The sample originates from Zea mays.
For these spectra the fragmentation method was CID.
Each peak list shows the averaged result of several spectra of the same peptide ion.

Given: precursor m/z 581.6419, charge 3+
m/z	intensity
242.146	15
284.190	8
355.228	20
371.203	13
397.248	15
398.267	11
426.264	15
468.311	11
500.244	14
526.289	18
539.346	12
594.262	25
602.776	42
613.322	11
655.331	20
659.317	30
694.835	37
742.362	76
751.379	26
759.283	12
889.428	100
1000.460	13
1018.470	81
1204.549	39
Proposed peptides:
- AGLIALWEFSEEHLK (confident)
Share of listed intensity explained: 95% | Bond coverage: 10 of 14 | Stretches of unproven order: A1-L3, H13-K15
Interpreted peaks:
* 242.146 = b3+
* 284.190 = int(GLI)
* 355.228 = b4+
* 371.203 = int(ALW)
* 397.248 = y3+
* 398.267 = a5+
* 426.264 = b5+
* 500.244 = int(ALWE)
* 526.289 = y4+
* 539.346 = b6+
* 594.262 = y9-NH3++
* 602.776 = y9++
* 655.331 = y5+
* 659.317 = y10++
* 694.835 = y11++
* 742.362 = y6+
* 751.379 = y12++
* 889.428 = y7+
* 1000.460 = y8-H2O+
* 1018.470 = y8+
* 1204.549 = y9+